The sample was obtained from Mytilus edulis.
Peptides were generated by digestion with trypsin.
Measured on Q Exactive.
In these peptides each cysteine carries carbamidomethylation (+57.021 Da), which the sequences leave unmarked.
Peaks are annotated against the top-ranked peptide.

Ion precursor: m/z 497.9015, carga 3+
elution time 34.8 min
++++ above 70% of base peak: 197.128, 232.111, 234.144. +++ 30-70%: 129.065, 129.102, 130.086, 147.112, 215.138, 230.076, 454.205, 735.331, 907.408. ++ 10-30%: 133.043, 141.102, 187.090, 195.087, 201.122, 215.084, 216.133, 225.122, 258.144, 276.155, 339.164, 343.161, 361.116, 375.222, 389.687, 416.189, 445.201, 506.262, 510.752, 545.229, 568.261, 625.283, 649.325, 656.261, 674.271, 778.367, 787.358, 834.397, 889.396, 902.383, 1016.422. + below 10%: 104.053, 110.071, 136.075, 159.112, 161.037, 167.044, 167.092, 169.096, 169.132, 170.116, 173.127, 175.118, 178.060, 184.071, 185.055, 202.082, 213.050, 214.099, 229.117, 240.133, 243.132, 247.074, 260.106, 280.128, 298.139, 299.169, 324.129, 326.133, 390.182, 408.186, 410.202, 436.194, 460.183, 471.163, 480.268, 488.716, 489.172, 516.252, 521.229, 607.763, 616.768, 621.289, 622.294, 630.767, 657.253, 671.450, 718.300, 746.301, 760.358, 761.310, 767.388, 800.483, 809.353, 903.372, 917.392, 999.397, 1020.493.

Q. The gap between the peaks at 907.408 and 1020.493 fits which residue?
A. Here the gap is 113.085, a match for leucine or isoleucine (L/I) with its residue mass of 113.084.

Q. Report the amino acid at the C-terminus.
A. Lysine, K.

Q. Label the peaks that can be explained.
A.
y(1)-H2O: 129.102
y(1)-NH3: 130.086
y(1): 147.112
a(2): 215.138
y(2)-H2O: 216.133
b(2)-H2O: 225.122
y(2): 234.144
b(2): 243.132
b(3)-H2O: 339.164
IND internal: 343.161
y(7)++: 389.687
GRSD internal: 416.189
y(8)-H2O++: 445.201
y(8)++: 454.205
y(9)++: 510.752
y(10)++: 568.261
y(11)-NH3++: 616.768
y(11)++: 625.283
y(6): 649.325
y(7)-H2O: 760.358
y(7): 778.367
y(8)-H2O: 889.396
y(8): 907.408
y(9): 1020.493

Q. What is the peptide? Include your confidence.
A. {"EINDIEEGRSDSK": 0.99}

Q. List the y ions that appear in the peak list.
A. y1, y2, y6, y7, y8, y9, y10 and y11.